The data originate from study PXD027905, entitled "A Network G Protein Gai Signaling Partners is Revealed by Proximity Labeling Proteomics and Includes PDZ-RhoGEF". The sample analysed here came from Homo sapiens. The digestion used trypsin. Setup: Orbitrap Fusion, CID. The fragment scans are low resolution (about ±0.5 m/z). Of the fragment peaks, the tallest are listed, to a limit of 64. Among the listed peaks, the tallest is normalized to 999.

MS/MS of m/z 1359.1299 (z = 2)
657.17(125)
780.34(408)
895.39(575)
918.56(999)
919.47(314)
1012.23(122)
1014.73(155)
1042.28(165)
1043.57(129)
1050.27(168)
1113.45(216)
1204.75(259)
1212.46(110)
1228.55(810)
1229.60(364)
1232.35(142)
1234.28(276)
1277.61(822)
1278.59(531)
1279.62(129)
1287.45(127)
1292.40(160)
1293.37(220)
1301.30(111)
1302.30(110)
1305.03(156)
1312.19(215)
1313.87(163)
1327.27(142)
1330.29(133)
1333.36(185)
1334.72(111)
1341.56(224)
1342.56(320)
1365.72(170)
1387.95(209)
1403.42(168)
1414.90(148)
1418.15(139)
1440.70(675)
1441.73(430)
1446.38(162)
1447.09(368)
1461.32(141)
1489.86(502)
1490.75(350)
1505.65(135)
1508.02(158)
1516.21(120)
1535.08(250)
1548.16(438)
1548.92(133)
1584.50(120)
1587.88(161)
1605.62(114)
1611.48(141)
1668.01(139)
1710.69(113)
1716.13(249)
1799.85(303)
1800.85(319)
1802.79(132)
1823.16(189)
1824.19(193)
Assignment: (+229.16)-QC(+57.02)FDDFADLVPFDSWEPLMR
Certainty: high
Other candidates: nothing close
Chemical formula: C121[13C]4H178N27[15N]O36S2
Calculated monoisotopic mass: 2716.2505 Da
From protein: Tumor necrosis factor receptor superfamily member 10B (TNFRSF10B, O14763)
Location: 340-359
Neutral mass: 2716.245 Da
Order not shown by the fragments: Q1-D4, F6-A7, P11-D13, S14-R20
Identified fragments: 918.56 is y7, 1277.61 is y10, 1228.55 is b8, 1440.70 is b10, 895.39 is b5, 1278.59 is y10 iso1, 1489.86 is y12, 1441.73 is b10 iso1, 780.34 is b4, 1229.60 is b8 iso1, 1490.75 is y12 iso1, 1800.85 is b13 iso1, 919.47 is y7 iso1, 1799.85 is b13, 1341.56 is b9, 1113.45 is b7